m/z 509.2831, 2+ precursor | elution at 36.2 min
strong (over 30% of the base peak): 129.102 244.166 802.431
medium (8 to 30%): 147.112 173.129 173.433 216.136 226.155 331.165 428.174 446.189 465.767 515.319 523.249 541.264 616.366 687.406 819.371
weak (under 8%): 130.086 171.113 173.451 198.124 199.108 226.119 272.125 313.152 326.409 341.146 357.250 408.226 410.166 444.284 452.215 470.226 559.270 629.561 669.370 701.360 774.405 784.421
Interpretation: SKDATASLPK
Estimated confidence: 99%
Molecular formula: C43H76N12O16; Calculated monoisotopic mass: 1016.5502 Da; Explained intensity: 73%; Cleavages seen: 9 of 9; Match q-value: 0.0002; Organism: Mus musculus; Observed mass: 1016.552 Da; Order taken from the database: none
Annotation: 129.102 [y1-H2O]; 130.086 [y1-NH3]; 147.112 [y1]; 198.124 [b2-H2O]; 199.108 [b2-NH3]; 216.136 [b2]; 226.155 [y2-H2O]; 244.166 [y2]; 313.152 [b3-H2O]; 331.165 [b3]; 357.250 [y3]; 444.284 [y4]; 465.767 [y9 2+]; 515.319 [y5]; 616.366 [y6]; 687.406 [y7]; 774.405 [b8]; 784.421 [y8-H2O]; 802.431 [y8]

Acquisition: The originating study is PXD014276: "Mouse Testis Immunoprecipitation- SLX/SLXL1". Sample origin: Mus musculus. The protease used was trypsin. Fragmentation method: HCD.